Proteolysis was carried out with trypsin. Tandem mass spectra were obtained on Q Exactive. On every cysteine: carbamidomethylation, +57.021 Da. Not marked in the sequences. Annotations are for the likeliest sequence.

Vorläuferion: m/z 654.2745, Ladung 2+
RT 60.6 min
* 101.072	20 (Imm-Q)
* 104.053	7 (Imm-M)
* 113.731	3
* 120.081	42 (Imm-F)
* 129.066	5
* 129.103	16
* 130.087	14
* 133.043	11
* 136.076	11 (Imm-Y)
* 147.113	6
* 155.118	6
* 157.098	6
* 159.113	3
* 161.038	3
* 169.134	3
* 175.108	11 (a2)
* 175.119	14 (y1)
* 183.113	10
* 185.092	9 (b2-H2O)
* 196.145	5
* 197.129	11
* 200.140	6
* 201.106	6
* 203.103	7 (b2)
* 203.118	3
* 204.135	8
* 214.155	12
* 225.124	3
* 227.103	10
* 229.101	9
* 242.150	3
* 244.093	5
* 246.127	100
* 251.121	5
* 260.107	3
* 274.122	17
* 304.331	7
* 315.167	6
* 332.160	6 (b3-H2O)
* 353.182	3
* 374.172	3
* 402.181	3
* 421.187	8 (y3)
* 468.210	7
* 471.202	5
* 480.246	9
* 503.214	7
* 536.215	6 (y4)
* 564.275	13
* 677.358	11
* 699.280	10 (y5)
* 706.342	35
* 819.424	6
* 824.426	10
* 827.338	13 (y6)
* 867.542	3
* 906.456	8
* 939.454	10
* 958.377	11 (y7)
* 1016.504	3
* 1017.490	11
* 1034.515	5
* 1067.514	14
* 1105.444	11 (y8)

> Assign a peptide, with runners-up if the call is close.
{"TTFMQYDMDR": 0.99}

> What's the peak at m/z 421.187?
Ion: y3. m/z: 421.187. Corresponds to the last 3 residues (MDR), charge 1+.

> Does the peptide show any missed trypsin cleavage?
Missed sites: 0.

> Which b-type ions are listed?
b2.

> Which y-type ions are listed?
y1, y3, y4, y5, y6, y7 and y8.